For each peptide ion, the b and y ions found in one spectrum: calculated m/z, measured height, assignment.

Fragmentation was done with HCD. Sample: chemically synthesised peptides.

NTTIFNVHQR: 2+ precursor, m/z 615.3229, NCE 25
175.119 [102] = y1
216.098 [398] = b2
303.178 [173] = y2
317.146 [143] = b3
400.712 [71] = y6^2
430.230 [82] = b4
440.236 [255] = y3
457.254 [102] = y7^2
507.778 [540] = y8^2
539.305 [92] = y4
558.301 [112] = y9^2
577.298 [61] = b5
653.348 [387] = y5
790.409 [51] = b7
800.416 [999] = y6
913.500 [418] = y7
927.468 [61] = b8
1014.548 [418] = y8
1055.527 [51] = b9

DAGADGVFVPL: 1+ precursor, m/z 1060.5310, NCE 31
187.071 [100] = b2
229.155 [579] = y2
244.093 [340] = b3
315.130 [500] = b4
430.157 [320] = b5
487.178 [350] = b6
586.247 [999] = b7
733.315 [749] = b8
832.384 [140] = b9

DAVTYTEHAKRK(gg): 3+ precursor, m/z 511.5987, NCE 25
187.071 [160] = b2
286.140 [60] = b3
387.187 [30] = b4
441.749 [10] = y6^2
492.273 [70] = y7^2
573.804 [240] = y8^2
624.328 [999] = y9^2
673.862 [519] = y10^2
709.381 [10] = y11^2
753.448 [10] = y5

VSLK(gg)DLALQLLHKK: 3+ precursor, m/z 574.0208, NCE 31
147.113 [80] = y1
187.108 [220] = b2
275.208 [110] = y2
319.721 [20] = y5^2
383.750 [50] = y6^2
412.267 [180] = y3
421.243 [40] = b7^2
440.292 [130] = y7^2
475.811 [50] = y8^2
477.785 [20] = b8^2
525.351 [190] = y4
532.353 [60] = y9^2
541.814 [30] = b9^2
589.866 [220] = y10^2
598.356 [20] = b10^2
638.435 [270] = y5
657.357 [40] = b5
710.935 [500] = y11^2
723.427 [20] = b12^2
766.493 [260] = y6
767.477 [749] = y12^2
770.441 [60] = b6
787.475 [40] = b13^2
810.993 [999] = y13^2
841.478 [220] = b7
879.577 [140] = y7
950.615 [70] = y8
954.562 [60] = b8
1063.699 [30] = y9
1082.620 [30] = b9
1178.726 [60] = y10

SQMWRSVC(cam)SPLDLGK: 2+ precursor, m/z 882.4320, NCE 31
147.113 [220] = y1
204.134 [689] = y2
216.098 [270] = b2
317.218 [739] = y3
347.138 [90] = b3
432.245 [340] = y4
518.229 [20] = b8^2
533.218 [20] = b4
545.329 [20] = y5
561.745 [50] = b9^2
610.271 [30] = b10^2
642.382 [320] = y6
666.813 [30] = b11^2
689.319 [110] = b5
709.366 [40] = y12^2
724.326 [190] = b12^2
729.414 [130] = y7
774.887 [50] = y13^2
776.351 [40] = b6
780.869 [30] = b13^2
875.419 [200] = b7
889.445 [80] = y8
988.513 [30] = y9
1035.450 [250] = b8
1075.545 [70] = y10
1122.482 [480] = b9
1231.646 [40] = y11
1332.619 [240] = b11
1417.726 [50] = y12
1447.646 [999] = b12
1548.766 [40] = y13
1560.730 [230] = b13
1617.751 [140] = b14

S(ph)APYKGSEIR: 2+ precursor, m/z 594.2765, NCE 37
175.119 [190] = y1
288.203 [480] = y2
345.201 [90] = y6^2
417.246 [10] = y3
426.732 [80] = y7^2
475.259 [529] = y8^2
504.278 [80] = y4
510.777 [70] = y9^2
561.299 [959] = y5
689.394 [689] = y6
852.457 [999] = y7
949.510 [240] = y8

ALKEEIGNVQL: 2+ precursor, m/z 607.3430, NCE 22
132.102 [110] = y1
185.128 [150] = b2
260.160 [889] = y2
313.223 [80] = b3
359.229 [210] = y3
371.211 [10] = b7^2
428.232 [140] = b8^2
442.266 [70] = b4
473.272 [40] = y4
477.766 [480] = b9^2
515.282 [40] = y9^2
530.293 [450] = y5
541.796 [999] = b10^2
571.309 [310] = b5
571.824 [30] = y10^2
643.377 [200] = y6
684.393 [799] = b6
741.414 [80] = b7
772.420 [30] = y7
855.457 [400] = b8
901.463 [90] = y8
954.525 [769] = b9
1029.557 [160] = y9
1082.584 [130] = b10